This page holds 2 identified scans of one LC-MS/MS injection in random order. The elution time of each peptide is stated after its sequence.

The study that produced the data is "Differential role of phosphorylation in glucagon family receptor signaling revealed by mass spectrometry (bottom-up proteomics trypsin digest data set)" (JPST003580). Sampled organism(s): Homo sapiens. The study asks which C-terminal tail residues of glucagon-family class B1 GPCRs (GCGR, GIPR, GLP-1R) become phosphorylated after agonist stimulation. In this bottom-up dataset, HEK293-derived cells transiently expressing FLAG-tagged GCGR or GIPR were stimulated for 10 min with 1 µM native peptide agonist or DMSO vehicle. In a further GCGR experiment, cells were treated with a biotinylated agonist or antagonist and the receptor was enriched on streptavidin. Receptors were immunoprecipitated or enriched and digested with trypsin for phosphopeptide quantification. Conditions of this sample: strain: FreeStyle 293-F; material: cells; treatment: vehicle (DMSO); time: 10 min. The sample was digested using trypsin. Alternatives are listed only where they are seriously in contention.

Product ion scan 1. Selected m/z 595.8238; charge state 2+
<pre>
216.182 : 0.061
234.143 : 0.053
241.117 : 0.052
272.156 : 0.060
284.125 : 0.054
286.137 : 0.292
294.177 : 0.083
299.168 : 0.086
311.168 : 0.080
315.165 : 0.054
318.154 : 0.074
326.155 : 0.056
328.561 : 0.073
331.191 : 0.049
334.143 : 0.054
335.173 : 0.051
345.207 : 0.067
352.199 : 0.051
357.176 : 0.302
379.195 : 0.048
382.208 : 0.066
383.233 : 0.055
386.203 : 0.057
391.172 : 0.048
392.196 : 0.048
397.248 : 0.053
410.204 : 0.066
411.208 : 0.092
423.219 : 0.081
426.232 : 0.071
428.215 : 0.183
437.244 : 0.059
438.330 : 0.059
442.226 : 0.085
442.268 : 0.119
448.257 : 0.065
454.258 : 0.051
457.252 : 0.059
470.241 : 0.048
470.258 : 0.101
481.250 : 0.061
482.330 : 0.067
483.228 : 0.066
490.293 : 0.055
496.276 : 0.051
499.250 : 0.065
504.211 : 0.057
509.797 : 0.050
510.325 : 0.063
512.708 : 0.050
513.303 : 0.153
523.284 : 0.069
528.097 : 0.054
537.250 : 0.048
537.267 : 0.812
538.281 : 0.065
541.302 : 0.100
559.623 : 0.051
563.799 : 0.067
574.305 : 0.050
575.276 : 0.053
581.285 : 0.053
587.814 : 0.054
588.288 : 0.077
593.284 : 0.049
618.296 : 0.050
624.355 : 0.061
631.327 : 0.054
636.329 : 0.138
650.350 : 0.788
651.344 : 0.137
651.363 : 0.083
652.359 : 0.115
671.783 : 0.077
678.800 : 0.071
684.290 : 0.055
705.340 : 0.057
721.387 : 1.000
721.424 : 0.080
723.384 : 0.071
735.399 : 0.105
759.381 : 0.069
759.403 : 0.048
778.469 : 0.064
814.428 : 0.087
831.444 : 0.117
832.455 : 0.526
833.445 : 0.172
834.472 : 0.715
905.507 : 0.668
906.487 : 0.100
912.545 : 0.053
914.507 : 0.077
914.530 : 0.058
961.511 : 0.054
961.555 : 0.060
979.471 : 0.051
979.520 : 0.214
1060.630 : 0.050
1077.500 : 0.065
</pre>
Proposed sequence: GDIALAIGGEFK (99%)
Fragment annotation: 294.177 is y2, 423.219 is y3, 537.267 is y5, 650.350 is y6, 721.387 is y7, 834.472 is y8, 905.507 is y9, 509.797 is y10^2, 286.137 is b3, 357.176 is b4, 470.258 is b5, 541.302 is b6, 523.284 is b6-H2O, 442.268 is a5, 513.303 is a6, 299.168 is int AIGG
Eluted at 52.5 min

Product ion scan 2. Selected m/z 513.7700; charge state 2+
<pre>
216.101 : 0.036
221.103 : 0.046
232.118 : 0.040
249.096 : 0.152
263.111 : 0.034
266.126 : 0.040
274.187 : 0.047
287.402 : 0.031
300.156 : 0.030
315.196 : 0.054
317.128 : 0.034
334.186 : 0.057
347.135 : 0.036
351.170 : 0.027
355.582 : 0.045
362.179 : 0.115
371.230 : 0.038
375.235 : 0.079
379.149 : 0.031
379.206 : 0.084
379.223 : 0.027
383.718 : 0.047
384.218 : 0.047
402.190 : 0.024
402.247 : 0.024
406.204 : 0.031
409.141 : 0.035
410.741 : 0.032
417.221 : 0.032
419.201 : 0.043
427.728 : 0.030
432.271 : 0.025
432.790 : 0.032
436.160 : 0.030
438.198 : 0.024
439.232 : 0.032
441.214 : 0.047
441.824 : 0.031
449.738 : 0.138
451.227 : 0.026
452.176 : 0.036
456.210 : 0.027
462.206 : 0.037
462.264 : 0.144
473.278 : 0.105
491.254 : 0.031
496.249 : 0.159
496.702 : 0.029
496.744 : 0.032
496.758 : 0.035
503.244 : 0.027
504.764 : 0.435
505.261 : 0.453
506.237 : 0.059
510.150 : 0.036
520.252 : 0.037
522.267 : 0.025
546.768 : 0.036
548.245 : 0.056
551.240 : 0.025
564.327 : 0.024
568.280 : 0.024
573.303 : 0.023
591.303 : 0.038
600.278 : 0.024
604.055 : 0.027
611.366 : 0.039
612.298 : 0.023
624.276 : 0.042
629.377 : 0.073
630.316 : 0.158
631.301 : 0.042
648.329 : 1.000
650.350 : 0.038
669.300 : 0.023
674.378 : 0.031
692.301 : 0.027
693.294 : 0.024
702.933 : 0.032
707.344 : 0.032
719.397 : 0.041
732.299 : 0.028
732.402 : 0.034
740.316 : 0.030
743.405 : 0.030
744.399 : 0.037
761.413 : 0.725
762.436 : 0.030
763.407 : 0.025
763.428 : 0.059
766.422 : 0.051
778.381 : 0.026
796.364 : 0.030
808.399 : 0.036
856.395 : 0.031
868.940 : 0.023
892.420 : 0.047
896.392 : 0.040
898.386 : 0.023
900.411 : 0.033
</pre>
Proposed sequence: QHLGESTVR (99%)
Fragment annotation: 274.187 is y2, 375.235 is y3, 462.264 is y4, 591.303 is y5, 648.329 is y6, 761.413 is y7, 449.738 is y8^2, 266.126 is b2, 379.206 is b3, 573.303 is y5-H2O, 630.316 is y6-H2O, 631.301 is y6-NH3, 743.405 is y7-H2O, 249.096 is b2-NH3, 362.179 is b3-NH3, 419.201 is b4-NH3, 548.245 is b5-NH3, 504.764 is precursor-H2O^2, 505.261 is precursor-NH3^2, 300.156 is int LGE
Eluted at 13.9 min